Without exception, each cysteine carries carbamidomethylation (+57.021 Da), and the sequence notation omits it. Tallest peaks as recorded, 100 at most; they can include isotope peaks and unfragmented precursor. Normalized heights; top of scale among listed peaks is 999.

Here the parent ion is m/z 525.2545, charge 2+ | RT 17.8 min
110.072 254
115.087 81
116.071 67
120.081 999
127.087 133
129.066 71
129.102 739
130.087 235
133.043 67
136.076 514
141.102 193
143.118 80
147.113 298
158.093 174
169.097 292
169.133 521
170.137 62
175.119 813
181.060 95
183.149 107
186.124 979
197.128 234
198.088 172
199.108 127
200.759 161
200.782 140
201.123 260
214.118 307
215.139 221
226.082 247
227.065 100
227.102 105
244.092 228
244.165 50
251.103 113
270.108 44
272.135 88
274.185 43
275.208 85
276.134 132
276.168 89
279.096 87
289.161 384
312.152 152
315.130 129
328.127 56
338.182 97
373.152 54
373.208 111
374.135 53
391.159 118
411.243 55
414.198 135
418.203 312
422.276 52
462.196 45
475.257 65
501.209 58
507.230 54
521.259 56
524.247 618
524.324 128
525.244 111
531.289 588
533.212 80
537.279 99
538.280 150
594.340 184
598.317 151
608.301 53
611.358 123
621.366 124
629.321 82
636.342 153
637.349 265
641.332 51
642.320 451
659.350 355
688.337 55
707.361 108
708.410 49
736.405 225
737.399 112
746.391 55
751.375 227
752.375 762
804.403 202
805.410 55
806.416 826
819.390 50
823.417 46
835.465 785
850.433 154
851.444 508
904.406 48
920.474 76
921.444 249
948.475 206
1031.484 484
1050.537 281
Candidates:
1. QDFQLENR (99%)
Modified residues: none; Calculated mass: 1048.4938 Da; Error: +0.6 ppm; Share of listed intensity explained: 29%; Cleavages seen: 7 of 7; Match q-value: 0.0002; Protein's organism: Apis mellifera
Assigned peaks: 175.119 y1 | 289.161 y2 | 418.203 y3 | 531.289 y4 | 659.350 y5 | 806.416 y6 | 921.444 y7 | 244.092 b2 | 391.159 b3 | 158.093 y1-17 | 272.135 y2-17 | 641.332 y5-18 | 642.320 y5-17 | 904.406 y7-17 | 226.082 b2-18 | 227.065 b2-17 | 373.152 b3-18 | 374.135 b3-17 | 501.209 b4-18 | 120.081 immonium F

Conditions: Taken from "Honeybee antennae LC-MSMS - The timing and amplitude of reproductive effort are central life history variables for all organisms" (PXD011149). The sample was obtained from Apis mellifera. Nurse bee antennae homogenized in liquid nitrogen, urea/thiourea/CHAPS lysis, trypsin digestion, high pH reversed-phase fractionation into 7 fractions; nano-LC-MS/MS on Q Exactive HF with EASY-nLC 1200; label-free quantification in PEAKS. Protease for the digest: trypsin.